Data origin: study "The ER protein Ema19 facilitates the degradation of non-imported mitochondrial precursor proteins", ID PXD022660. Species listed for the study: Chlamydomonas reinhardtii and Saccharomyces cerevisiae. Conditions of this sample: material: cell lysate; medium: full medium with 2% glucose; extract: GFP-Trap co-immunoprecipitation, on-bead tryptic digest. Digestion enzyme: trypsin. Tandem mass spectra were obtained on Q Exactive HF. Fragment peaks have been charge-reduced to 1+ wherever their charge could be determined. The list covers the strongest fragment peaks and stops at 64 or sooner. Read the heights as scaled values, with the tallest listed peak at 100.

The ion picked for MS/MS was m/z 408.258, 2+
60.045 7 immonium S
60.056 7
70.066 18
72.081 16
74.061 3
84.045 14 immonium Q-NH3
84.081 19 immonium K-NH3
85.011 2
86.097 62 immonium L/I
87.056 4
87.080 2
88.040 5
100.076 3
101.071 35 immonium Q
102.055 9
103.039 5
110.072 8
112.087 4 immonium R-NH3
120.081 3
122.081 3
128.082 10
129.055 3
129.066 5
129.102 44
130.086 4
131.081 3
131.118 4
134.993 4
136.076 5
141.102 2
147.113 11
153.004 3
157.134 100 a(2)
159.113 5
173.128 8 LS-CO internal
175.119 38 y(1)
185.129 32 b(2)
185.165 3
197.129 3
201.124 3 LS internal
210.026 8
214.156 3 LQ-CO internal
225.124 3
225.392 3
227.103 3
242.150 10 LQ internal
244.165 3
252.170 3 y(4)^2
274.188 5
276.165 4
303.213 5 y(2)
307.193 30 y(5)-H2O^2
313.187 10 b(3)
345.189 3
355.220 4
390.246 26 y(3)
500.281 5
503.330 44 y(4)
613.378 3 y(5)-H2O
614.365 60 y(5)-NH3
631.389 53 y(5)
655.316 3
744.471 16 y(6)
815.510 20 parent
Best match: ALQLSKR
Conf.: 70%
Not ruled out: AIQLSKR [25%]
The I/L forms fit the peaks equally well.